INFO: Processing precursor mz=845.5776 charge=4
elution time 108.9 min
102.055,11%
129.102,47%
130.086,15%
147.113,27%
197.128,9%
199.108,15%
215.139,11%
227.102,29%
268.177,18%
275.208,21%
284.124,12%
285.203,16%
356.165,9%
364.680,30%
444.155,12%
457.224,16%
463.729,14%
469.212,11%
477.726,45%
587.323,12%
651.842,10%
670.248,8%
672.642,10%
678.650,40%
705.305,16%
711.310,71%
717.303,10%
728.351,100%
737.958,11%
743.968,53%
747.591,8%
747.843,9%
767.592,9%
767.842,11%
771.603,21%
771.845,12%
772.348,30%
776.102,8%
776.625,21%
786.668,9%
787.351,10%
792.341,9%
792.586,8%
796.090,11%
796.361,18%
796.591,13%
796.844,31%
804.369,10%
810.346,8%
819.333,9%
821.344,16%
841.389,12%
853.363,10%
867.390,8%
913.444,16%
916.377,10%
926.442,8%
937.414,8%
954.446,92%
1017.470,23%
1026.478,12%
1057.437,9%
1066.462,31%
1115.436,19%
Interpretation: KRPAC[Carbamidomethyl]DPEPGES[Phospho]GS[Phospho]S[Phospho]S[Phospho]DEGC[Carbamidomethyl]TVVRPEKK
Match probability: 0.85
Other contenders: none of these - 0.15
Modifications: carbamidomethylation on C5, phosphorylation on S12, phosphorylation on S14, phosphorylation on S15, phosphorylation on S16 and carbamidomethylation on C20
Calculated monoisotopic mass: 3378.2737 Da
Precursor error: +2.2 ppm
Taxon: Homo sapiens
Neutral mass: 3378.281 Da
Identified fragments:
147.113,y1
275.208,y2
587.323,y10(2+)
651.842,y11(2+)
285.203,b2
728.351,b6
364.680,b6(2+)
954.446,b8
477.726,b8(2+)
129.102,y1-H2O
130.086,y1-NH3
268.177,b2-NH3
356.165,b6-NH3(2+)
937.414,b8-NH3
469.212,b8-NH3(2+)
284.124,int(EPG)
444.155,int(PAC[Carbamidomethyl]D)
670.248,int(PAC[Carbamidomethyl]DPE)
102.055,imm(E)

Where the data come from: Material from Homo sapiens was analysed. Cleavage enzyme: trypsin. MS/MS on Q Exactive Plus, fragmentation by HCD.